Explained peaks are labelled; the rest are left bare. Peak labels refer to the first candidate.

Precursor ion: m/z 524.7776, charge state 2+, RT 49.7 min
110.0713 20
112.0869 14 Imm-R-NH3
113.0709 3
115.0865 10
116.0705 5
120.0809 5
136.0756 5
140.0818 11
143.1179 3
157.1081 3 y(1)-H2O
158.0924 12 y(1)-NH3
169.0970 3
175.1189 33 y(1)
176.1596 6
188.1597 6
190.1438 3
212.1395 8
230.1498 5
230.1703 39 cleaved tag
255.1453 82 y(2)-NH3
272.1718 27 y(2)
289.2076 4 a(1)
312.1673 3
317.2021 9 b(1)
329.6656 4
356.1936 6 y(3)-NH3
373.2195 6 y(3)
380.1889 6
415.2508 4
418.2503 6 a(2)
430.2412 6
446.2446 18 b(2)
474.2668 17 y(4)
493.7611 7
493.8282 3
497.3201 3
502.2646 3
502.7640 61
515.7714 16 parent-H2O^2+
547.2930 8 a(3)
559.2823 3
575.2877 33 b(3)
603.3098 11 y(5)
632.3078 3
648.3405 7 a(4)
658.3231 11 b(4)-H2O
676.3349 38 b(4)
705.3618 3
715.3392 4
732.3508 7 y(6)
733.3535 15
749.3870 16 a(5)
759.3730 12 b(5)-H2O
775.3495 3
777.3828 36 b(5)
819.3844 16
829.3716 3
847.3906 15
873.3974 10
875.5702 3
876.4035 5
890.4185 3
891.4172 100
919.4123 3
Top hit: (+229.16)-SEETTPR
Certainty: 99%
Calculated mass: 1047.5399 Da
Error: +0.7 ppm
Explained intensity: 55%
Organism: Synechococcus elongatus
Neutral mass: 1047.541 Da

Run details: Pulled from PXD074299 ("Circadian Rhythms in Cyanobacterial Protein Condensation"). The biological source of the sample is Synechococcus elongatus PCC 7942 = FACHB-805. Recorded for this sample: strain: PCC 7942; time: dawn; extract: insoluble pellet fraction. The digesting enzyme was trypsin. MS/MS on Orbitrap Fusion Lumos, fragmentation by HCD.